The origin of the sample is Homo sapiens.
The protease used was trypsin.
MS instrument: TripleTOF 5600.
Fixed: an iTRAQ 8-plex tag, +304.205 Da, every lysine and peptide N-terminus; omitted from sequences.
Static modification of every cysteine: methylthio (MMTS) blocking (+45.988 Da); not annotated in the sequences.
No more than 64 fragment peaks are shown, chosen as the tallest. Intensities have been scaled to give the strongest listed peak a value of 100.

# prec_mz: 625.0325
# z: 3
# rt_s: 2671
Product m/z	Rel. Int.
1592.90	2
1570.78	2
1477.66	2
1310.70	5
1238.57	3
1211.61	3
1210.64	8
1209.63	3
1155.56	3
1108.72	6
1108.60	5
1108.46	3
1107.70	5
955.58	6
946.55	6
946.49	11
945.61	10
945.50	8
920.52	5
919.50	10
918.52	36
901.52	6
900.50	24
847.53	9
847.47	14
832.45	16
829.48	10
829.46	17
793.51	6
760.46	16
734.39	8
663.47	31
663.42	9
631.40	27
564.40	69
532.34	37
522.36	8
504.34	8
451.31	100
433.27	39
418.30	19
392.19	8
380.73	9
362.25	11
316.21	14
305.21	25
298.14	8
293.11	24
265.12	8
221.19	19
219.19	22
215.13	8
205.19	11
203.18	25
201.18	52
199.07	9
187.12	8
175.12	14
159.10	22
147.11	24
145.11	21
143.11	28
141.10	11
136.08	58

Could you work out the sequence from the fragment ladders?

Precursor: m/z 625.0325; charge: 3+; neutral mass: 1872.076 Da.

y ladder, read from the C-terminal end, beginning with water plus a proton (19.018):
y1 451.31: +432.29 = K(+304.21)
y2 564.40: +113.09 = L/I
y3 663.47: +99.07 = V
y5 955.58: +292.11 = tentatively E + Y, order unknown
Final y -> MH+: 917.50 = a gap of unknown composition

b ions: N-terminus first, starting mass one proton (1.007):
b1 433.27: +432.26 = Q with the terminal +304.21
b2 532.34: +99.07 = V
b3 631.40: +99.06 = V
b4 760.46: +129.06 = E
b6 918.52: +158.06 = tentatively A + S, or G + T, order unknown
b8 1210.64: +292.12 = tentatively E + Y, order unknown
(MH+ - H2O) less the final b ion: 644.43 = a gap of unknown composition

Combined: QVVE(158.06 Da)(292.12 Da)VLK. These steps give only the mass of each gap. Mass does not tell L from I, so L stands for either.

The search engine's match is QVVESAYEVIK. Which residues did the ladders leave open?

158.06 Da is SA, whose residues add up to 158.069.
292.12 Da is YE, whose residues add up to 292.106.
The peptide's calculated mass is 1872.082 Da.

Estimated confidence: high
Annotation: 136.08 (immonium Y), 293.11 (int YE), 305.21 (intact tag), 433.27 (b1), 451.31 (y1), 504.34 (a2), 532.34 (b2), 564.40 (y2), 631.40 (b3), 663.47 (y3), 760.46 (b4), 829.48 (b5-18), 847.47 (b5), 900.50 (b6-18), 918.52 (b6), 955.58 (y5), 1210.64 (b8)